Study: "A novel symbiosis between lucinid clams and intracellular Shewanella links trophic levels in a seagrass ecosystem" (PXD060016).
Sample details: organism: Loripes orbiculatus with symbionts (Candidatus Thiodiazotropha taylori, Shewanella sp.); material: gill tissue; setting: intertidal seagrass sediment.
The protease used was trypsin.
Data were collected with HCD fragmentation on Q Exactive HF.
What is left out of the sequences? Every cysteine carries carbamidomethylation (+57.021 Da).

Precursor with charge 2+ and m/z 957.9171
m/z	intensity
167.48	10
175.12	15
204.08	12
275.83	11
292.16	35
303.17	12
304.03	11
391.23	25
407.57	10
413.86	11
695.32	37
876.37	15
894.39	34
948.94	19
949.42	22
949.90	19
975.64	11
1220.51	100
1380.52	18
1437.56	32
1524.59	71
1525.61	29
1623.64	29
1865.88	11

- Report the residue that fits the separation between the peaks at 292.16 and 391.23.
  That is a gap of 99.07, so it matches valine (V) (residue mass 99.07).

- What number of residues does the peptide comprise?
  It contains 16 residues.

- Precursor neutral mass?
  Neutral mass = 2 × (m/z − 1.00728) = 1913.820 Da.

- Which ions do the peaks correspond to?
  1220.51 = y10, 1524.59 = y13, 695.32 = b6, 292.16 = b2, 894.39 = y7, 1437.56 = y12, 1623.64 = y14, 391.23 = b3, 949.42 = prec-17^2+, 1380.52 = y11, 876.37 = y15^2+, 175.12 = y1, 303.17 = y2

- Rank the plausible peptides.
  1) YKVSGCPNDCMNSVQR (almost certain)